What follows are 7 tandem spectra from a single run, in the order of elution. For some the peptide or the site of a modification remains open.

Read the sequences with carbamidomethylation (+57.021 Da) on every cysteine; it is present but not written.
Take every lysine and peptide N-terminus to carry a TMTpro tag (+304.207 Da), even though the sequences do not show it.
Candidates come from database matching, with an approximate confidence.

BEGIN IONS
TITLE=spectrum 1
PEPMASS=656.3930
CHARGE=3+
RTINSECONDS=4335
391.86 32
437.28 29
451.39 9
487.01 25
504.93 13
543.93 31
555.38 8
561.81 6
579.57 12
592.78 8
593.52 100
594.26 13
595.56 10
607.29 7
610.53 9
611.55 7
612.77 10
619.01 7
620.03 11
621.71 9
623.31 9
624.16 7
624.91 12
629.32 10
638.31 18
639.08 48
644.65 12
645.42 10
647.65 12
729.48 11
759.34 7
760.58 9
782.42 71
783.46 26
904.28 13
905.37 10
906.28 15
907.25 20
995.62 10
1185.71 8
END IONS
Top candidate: DIQVIVNVPPTIQAR - 90%
Chemical formula: C82[13C]7H152N22[15N]2O25
Error: +1.8 ppm
Matched intensity: 46%
Cleavages seen: 4 of 14
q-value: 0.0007
Precursor neutral mass: 1966.157 Da
Order not shown by the fragments: D1-V4, I5-V6, P9-R15
Ions assigned: b8++ at 593.52, y7+ at 782.42, y7++ at 391.86, b7++ at 543.93, y7+ iso1 at 783.46, b6++ or y4+ at 487.01, y11-H2O++ at 595.56, y9+ at 995.62, b4+ at 760.58, b8+ at 1185.71

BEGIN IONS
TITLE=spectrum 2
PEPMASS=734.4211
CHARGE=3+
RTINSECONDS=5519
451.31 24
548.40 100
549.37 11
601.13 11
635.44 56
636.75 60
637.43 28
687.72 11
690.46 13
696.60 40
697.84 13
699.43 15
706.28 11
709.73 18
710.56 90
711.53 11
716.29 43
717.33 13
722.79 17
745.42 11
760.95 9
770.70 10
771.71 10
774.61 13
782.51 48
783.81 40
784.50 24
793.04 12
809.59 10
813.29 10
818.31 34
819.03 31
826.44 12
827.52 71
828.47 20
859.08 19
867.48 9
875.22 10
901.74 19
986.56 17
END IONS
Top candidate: LVIDQIDNGFFSPK - 90%
Chemical formula: C90[13C]14H163N19[15N]4O28
Error: +1.2 ppm
Matched intensity: 51%
Cleavages seen: 7 of 13
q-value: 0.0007
Precursor neutral mass: 2200.241 Da
Order not shown by the fragments: L1-D4, Q5-N8
Ions assigned: y2+ at 548.40, b10++ at 710.56, b12++ at 827.52, b9++ at 636.75, y3+ at 635.44, y4+ at 782.51, b11++ at 783.81, y1+ at 451.31, y6+ at 986.56, y2+ iso1 at 549.37, b4+ at 745.42

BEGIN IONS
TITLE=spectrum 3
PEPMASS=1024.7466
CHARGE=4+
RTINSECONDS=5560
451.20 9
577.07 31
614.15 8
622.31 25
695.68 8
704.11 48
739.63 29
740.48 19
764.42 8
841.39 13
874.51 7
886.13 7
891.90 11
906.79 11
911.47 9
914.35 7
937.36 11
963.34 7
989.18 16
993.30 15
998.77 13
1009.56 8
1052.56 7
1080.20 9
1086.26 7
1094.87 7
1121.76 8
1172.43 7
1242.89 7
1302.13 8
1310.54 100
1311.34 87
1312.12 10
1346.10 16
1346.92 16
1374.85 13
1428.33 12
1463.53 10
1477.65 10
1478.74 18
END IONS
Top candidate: SSWVM[Oxidation]TCAYAPSGNYVACGGLDNICSIYNLK - 90%
Chemical formula: C166[13C]14H277N41[15N]4O55S4
Error: +1.9 ppm
Matched intensity: 41%
Cleavages seen: 10 of 30
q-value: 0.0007
Precursor neutral mass: 4094.957 Da
Order not shown by the fragments: S1-V4, T6-C7, P11-Y15, V16-C18, G19-I27, Y28-L30
Ions assigned: y21++ at 1310.54, b9++ at 704.11, b8++ at 622.31, y22++ at 1346.10, b15++ at 998.77, y4+ at 841.39, y5-NH3+ at 937.36, b10+ at 1477.65, b5+ at 911.47, y1+ at 451.20, b4+ at 764.42, y13++ at 886.13, b7+ at 1172.43

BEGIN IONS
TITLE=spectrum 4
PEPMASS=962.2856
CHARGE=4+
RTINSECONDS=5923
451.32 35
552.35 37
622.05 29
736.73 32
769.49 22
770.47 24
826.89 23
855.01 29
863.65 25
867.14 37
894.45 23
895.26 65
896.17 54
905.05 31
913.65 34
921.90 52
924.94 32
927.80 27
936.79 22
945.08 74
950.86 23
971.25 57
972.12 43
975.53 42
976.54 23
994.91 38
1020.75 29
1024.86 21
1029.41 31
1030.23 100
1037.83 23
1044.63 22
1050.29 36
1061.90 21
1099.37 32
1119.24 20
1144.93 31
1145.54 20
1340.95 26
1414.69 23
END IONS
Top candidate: QDSNLIGPEGGVLSSTVVPQVQAVFPEGALTK - 60%
Precursor neutral mass: 3845.113 Da
Ions assigned: y14++ at 895.26, b17-H2O++ at 971.25, b6+ at 975.53, y2+ at 552.35, y1+ at 451.32, y4+ at 736.73, b18++ at 1029.41, b18-H2O++ at 1020.75, b24++ at 1340.95, b6+ iso1 at 976.54, b25++ at 1414.69, y17++ at 1044.63

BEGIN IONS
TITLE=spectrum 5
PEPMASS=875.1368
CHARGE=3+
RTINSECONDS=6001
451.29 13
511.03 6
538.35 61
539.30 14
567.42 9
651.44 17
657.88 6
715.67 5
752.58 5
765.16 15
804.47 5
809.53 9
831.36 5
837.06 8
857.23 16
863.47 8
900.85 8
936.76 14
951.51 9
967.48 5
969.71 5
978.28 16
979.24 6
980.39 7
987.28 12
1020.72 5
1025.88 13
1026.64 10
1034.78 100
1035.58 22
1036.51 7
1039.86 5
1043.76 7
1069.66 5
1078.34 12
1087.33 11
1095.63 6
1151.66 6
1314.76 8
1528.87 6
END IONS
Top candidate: LEWAFSLYDVDGNGTISK - 99%
Chemical formula: C108[13C]14H185N23[15N]4O36
Error: +2.2 ppm
Matched intensity: 66%
Cleavages seen: 10 of 17
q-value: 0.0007
Precursor neutral mass: 2622.389 Da
Order not shown by the fragments: L1-A4, S6-L7, D9-V10, D11-N13
Ions assigned: b16-H2O++ at 1034.78, y2+ at 538.35, y3+ at 651.44, b10++ at 765.16, y2+ iso1 at 539.30, b14++ at 936.76, y1+ at 451.29, b15++ at 987.28, b17++ at 1087.33, y5+ at 809.53, b5+ at 951.51, b8+ at 1314.76, y13++ at 837.06, b16++ at 1043.76, b7+ at 1151.66, b10+ at 1528.87, b8++ at 657.88, y8+ at 1095.63, b4+ at 804.47, y4+ at 752.58

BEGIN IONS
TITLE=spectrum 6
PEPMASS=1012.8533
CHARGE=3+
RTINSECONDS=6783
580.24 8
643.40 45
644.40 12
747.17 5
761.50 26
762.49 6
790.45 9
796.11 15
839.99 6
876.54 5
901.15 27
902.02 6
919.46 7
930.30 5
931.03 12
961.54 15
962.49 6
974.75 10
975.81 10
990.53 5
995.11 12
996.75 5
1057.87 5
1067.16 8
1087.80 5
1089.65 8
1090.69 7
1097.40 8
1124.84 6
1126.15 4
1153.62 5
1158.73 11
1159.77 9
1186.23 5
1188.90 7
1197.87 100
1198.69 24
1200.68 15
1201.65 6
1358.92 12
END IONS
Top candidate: DDLLPDLNPVEQFFQGNFPGSVQR - 90%
Chemical formula: C131[13C]7H207N33[15N]2O42
Error: +2.2 ppm
Matched intensity: 64%
Cleavages seen: 9 of 23
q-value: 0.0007
Precursor neutral mass: 3035.538 Da
Order not shown by the fragments: D1-L4, P5-L7, P9-F13, P19-R24
Ions assigned: b18++ at 1197.87, y6+ at 643.40, b13++ at 901.15, b4+ at 761.50, b8+ at 1200.68, y9+ at 961.54, y6+ iso1 at 644.40, b22-H2O++ at 1358.92, y17++ at 975.81, b14++ at 974.75, y7+ at 790.45, y10+ at 1089.65, b16++ at 1067.16, b8+ iso1 at 1201.65, y9+ iso1 at 962.49, b4+ iso1 at 762.49, y21-H2O++ at 1186.23

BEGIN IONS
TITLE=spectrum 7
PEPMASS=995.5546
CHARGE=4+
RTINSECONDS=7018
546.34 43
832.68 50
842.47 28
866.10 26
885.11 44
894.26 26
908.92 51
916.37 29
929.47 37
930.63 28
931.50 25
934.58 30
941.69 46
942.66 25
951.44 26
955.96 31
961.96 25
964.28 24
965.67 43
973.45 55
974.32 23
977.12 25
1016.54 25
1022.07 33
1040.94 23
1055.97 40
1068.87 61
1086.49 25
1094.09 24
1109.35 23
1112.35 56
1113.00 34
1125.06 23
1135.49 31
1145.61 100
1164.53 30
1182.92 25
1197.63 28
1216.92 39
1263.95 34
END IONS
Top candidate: HLGTFLAPSCQFPVLPQAALAAGAVALGTGLVGVGASR - 60%
Precursor neutral mass: 3978.189 Da
Ions assigned: y11+ or b6+ at 973.45, b12++ at 832.68, y6+ at 546.34, y22++ at 955.96, y10+ at 916.37, b5-H2O+ at 842.47, y12+ at 1086.49, a7+ at 1016.54

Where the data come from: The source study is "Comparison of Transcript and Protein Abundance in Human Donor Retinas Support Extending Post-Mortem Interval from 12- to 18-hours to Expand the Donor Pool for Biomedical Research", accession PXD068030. The sample material stems from Homo sapiens. Sample conditions: material: retina (macular punch inferior to fovea); mixed in multiplex: post-mortem interval 12 h and 18 h, 7 donors; fraction: high pH fraction 90% acetonitrile. Enzyme used for proteolysis: trypsin. Run on Orbitrap Eclipse, fragmented with CID. Fragment masses are of low resolution, good to about 0.5 m/z.